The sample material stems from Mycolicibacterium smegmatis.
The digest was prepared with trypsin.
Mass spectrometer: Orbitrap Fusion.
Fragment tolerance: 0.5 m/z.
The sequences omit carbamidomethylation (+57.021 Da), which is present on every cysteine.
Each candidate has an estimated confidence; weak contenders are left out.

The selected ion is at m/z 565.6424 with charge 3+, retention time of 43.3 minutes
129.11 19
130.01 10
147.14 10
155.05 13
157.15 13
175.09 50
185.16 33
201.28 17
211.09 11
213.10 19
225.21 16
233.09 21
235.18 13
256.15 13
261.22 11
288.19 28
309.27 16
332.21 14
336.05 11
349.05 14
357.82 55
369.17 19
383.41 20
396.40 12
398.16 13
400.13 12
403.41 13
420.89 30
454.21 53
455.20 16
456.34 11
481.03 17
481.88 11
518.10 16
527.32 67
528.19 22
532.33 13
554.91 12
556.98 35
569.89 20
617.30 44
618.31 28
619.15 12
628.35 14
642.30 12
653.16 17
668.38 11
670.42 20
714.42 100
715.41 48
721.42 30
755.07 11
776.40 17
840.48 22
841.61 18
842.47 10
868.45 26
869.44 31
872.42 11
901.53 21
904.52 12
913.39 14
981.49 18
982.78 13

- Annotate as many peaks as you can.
  175.09 (y1 +R), 454.21 (y4 +AAH), 617.30 (y5 +Y), 714.42 (y6 +P), 357.82 (y6++), 642.30 (y12++), 213.10 (b2 +VI), 721.42 (b8), 868.45 (b9 +F), 981.49 (b10 +L), 532.33 (b5-H2O), 185.16 (a2), 455.20 (y4 13C), 715.41 (y6 13C)

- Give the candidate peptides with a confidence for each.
  - VILSHGGGFLPYAAHR, very high

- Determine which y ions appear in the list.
  y1, y4, y5, y6 and y12.